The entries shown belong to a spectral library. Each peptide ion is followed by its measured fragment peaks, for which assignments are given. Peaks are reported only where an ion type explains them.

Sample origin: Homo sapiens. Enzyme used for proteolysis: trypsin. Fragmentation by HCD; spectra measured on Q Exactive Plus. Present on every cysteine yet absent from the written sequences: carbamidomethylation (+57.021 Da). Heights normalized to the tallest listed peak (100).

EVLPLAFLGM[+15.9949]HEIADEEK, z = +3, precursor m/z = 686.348
102.056 (13) = a1
120.081 (50) = imm. F
129.102 (19) = y1-H2O
130.087 (16) = y1-NH3
147.113 (26) = y1
183.149 (56) = LP-CO internal
201.123 (100) = a2
211.108 (18) = b2-H2O
211.144 (37) = LP internal
229.118 (63) = b2
258.145 (17) = y2-H2O
276.155 (17) = y2
282.181 (38) = PLA internal
429.250 (15) = PLAF internal
520.225 (9) = y4
591.259 (12) = y5
644.297 (8) = y11²⁺
704.350 (17) = y6
753.351 (28) = y13²⁺
858.422 (9) = y15²⁺
970.447 (16) = y8
1110.503 (24) = y10-CH4SO
1174.508 (16) = y10
Estimated confidence: firm, 99%

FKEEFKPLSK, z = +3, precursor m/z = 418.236
120.081 (100) = imm. F
129.102 (80) = y1-H2O
130.086 (9) = y1-NH3
147.113 (16) = y1
222.644 (4) = y4²⁺
234.145 (15) = y2
276.171 (7) = b2
347.230 (4) = y3
444.282 (18) = y4
Estimated confidence: firm, 99%

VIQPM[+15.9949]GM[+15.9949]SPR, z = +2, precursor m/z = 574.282
101.071 (72) = imm. Q
175.119 (9) = y1
185.165 (83) = a2
213.160 (26) = b2
272.172 (11) = y2
341.218 (10) = b3
359.203 (11) = y3
372.179 (21) = y7-CH4SO²⁺
404.179 (32) = y7²⁺
459.203 (19) = y8-H2O²⁺
499.262 (9) = y5-CH4SO
563.261 (18) = y5
646.294 (10) = y6-CH4SO
710.295 (7) = y6
743.350 (100) = y7-CH4SO
807.342 (49) = y7
871.413 (17) = y8-CH4SO
935.403 (7) = y8
Estimated confidence: firm, 99%

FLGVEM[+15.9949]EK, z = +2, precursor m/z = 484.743
120.081 (100) = imm. F
129.102 (14) = y1-H2O
130.087 (5) = y1-NH3
143.118 (7) = LG-CO internal
147.113 (8) = y1
157.097 (3) = GV internal
171.113 (3) = LG internal
233.165 (54) = a2
258.145 (13) = y2-H2O
261.159 (8) = b2
276.156 (4) = y2
277.086 (4) = EM[+15.9949] internal
286.140 (4) = GVE internal
423.191 (7) = y3
488.236 (5) = y4-CH4SO
534.222 (3) = y4-H2O
552.234 (7) = y4
644.325 (41) = y6-CH4SO
708.323 (33) = y6
757.408 (7) = y7-CH4SO
821.408 (5) = y7
Estimated confidence: firm, 99%